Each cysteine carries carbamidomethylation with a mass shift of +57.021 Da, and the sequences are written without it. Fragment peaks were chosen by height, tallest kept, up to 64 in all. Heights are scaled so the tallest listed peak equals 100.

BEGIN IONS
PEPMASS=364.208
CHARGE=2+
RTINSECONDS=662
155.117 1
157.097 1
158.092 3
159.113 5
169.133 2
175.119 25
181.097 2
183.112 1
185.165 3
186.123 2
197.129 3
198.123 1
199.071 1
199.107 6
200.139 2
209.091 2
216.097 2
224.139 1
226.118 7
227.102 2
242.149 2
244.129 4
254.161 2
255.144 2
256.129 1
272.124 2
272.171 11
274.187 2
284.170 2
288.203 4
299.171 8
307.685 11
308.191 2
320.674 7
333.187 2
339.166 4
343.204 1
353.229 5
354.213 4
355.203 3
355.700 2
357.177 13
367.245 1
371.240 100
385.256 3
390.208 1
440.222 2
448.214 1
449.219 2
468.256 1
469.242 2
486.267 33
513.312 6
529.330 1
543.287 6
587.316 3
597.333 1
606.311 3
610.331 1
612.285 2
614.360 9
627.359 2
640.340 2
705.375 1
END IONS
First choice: GIADPVR
Confidence: 60%
Next best: something else (40%)
Observed mass: 726.401 Da
Peak identities: y1-NH3+ (158.092), int. PV-CO (169.133), y1+ (175.119), int. PV (197.129), b3-H2O+ (224.139), b3+ (242.149), y2+ (274.187), b4-H2O+ (339.166), y3-H2O+ (353.229), y3-NH3+ (354.213), parent-H2O++ (355.203), b4+ (357.177), y3+ (371.240), y4-H2O+ (468.256), y4-NH3+ (469.242), y4+ (486.267)

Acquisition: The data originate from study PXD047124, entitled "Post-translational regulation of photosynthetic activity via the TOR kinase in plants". The sample derives from Nicotiana benthamiana. Conditions of this sample: material: leaf; treatment: biotin labelling; time: 2 h; extract: streptavidin enrichment of biotinylated proteins. Proteins were subjected to digestion with trypsin. Fragment spectra were generated by HCD and measured on Q Exactive.